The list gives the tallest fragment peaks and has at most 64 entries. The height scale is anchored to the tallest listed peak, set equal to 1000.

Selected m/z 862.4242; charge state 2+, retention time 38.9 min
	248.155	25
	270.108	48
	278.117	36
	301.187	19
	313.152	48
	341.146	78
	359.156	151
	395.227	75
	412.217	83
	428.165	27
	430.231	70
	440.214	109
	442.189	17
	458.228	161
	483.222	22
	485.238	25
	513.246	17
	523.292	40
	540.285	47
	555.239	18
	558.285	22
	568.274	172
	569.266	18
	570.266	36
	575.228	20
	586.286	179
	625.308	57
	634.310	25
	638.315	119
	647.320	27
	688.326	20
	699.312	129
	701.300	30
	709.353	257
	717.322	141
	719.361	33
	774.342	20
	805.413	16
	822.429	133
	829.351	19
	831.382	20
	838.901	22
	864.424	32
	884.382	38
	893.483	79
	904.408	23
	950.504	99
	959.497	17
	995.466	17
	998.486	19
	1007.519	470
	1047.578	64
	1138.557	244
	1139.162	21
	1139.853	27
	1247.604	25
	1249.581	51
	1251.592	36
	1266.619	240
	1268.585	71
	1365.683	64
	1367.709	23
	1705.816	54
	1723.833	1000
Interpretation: EGTAVQMGGAIADQFTK, 99%
PTMs: none; Molecular formula: C73H118N20O26S; Explained intensity: 80%; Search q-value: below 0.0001
Peak assignments: 395.227 (y3) | 523.292 (y4) | 638.315 (y5) | 709.353 (y6) | 822.429 (y7) | 893.483 (y8) | 950.504 (y9) | 1007.519 (y10) | 1138.557 (y11) | 1266.619 (y12) | 1365.683 (y13) | 359.156 (b4) | 458.228 (b5) | 586.286 (b6) | 717.322 (b7) | 774.342 (b8) | 831.382 (b9) | 805.413 (y7-NH3) | 1249.581 (y12-NH3) | 625.308 (y12-NH3^2) | 270.108 (b3-H2O) | 341.146 (b4-H2O) | 440.214 (b5-H2O) | 568.274 (b6-H2O) | 569.266 (b6-NH3) | 699.312 (b7-H2O) | 884.382 (b10-H2O) | 430.231 (a5) | 1723.833 (p)

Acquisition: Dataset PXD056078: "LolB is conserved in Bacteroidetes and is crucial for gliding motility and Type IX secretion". organism=Flavobacterium johnsoniae. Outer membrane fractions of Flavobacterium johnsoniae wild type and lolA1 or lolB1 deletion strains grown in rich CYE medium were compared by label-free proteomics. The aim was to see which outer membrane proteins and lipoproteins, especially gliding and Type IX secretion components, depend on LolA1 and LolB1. The protease used was trypsin. Recorded on timsTOF Pro.